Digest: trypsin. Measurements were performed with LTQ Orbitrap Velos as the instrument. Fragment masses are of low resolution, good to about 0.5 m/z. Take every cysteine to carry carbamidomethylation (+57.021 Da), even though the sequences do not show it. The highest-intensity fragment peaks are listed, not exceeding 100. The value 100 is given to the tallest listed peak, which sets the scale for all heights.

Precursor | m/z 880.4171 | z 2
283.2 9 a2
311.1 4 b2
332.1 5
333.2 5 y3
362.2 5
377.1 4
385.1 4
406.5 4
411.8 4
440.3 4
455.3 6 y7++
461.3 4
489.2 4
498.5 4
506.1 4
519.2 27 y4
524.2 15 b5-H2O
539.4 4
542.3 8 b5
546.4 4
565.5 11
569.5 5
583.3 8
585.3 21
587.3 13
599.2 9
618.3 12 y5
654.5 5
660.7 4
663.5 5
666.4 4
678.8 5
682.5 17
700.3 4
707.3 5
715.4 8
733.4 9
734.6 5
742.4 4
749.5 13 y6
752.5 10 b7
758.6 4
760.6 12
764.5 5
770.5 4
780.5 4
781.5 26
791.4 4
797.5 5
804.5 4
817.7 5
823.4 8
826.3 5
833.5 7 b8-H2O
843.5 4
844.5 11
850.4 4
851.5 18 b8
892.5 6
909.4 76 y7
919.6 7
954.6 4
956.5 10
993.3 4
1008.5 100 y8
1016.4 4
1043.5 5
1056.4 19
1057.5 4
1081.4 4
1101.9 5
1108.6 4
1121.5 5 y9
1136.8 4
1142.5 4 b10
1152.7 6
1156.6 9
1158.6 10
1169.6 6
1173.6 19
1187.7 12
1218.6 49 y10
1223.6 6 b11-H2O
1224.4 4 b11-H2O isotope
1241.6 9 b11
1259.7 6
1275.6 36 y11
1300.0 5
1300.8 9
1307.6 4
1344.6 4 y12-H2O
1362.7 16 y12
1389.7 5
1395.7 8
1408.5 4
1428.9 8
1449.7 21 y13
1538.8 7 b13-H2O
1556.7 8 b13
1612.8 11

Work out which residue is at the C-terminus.
Lysine, symbol K.

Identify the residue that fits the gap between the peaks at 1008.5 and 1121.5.
The difference is 113.0, which corresponds to leucine or isoleucine (L/I), residue mass 113.1.

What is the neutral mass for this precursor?
1758.820 Da [(m/z − 1.00728) × 2].

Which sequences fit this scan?
1. YFSSGPIVCMVWEGK, near certain, 99%

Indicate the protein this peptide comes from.
Nucleoside diphosphate kinase (CGC20_34850, A0A3S7X5X3), residues 66 to 80.